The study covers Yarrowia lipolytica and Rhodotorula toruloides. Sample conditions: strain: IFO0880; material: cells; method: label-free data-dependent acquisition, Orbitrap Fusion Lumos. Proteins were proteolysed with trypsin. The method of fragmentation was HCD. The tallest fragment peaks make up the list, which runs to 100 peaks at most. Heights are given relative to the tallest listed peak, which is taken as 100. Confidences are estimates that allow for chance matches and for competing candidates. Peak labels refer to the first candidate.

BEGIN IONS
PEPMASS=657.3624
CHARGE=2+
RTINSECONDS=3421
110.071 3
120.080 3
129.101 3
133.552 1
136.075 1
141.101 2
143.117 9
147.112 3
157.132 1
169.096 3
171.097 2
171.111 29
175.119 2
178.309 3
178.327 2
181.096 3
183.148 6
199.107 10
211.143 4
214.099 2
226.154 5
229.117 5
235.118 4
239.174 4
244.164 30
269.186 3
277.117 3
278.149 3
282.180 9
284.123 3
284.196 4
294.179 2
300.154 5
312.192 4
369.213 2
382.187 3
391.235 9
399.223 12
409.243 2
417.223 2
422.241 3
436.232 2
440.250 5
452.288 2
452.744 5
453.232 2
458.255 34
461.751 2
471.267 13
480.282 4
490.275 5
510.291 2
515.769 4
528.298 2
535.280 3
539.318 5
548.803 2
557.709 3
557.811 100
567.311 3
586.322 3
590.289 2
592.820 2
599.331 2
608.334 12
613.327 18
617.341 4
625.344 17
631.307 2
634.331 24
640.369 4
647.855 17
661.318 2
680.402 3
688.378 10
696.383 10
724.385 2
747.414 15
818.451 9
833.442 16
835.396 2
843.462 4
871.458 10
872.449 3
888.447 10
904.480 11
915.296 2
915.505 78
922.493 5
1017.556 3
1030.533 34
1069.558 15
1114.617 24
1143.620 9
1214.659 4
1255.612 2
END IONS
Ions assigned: 175.12 (y1 +R); 471.27 (y4 +APQ); 634.33 (y5 +Y); 747.41 (y6 +L); 818.45 (y7 +A); 915.51 (y8 +P); 458.26 (y8++); 1030.53 (y9 +D); 515.77 (y9++); 1143.62 (y10 +L); 1214.66 (y11 +A); 171.11 (b2 +VA); 284.20 (b3 +L); 399.22 (b4 +D); 567.31 (b6 +PA); 680.40 (b7 +L); 843.46 (b8 +Y); 143.12 (a2); 539.32 (a6); 282.18 (int. PAL); 284.12 (int. DPA); 300.15 (int. ALD); 136.08 (imm. Y)
Proposed sequence: VALDPALYAPQR 50% or VAIDPALYAPQR 50%